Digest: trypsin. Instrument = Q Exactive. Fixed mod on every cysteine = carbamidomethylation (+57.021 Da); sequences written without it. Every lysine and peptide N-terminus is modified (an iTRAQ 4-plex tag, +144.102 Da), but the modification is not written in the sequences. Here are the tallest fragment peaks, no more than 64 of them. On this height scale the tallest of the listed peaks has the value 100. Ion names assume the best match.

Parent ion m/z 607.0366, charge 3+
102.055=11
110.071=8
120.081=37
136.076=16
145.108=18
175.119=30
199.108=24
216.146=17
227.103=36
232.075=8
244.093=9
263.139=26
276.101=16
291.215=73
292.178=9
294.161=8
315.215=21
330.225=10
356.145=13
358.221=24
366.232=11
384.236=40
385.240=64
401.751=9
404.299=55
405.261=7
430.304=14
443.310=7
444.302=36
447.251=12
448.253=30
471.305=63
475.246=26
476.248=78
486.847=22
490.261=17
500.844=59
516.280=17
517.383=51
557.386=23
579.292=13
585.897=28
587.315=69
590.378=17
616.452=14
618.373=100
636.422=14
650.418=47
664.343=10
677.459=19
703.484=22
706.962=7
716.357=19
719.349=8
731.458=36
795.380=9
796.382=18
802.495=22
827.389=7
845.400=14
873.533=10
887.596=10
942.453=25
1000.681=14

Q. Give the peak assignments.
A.
  291.22 y1
  404.30 y2
  517.38 y3
  616.45 y4
  703.48 y5
  358.22 b3
  471.31 b4
  618.37 b5
  731.46 b6
  802.50 b7
  873.53 b8
  330.23 a3
  443.31 a4
  590.38 a5
  102.06 Imm-E
  120.08 Imm-F
  145.11 intact tag

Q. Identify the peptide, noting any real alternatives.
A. GGVLFIAANESVLLK
Probability: 99%

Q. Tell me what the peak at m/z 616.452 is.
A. You are looking at y4 at m/z 616.452, which corresponds to the last 4 residues (VLLK), charge 1+.

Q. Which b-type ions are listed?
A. b3, b4, b5, b6, b7 and b8.

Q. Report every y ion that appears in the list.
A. y1, y2, y3, y4 and y5.

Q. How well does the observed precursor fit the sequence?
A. A theoretical m/z of 607.0359 puts the error at +1.2 ppm.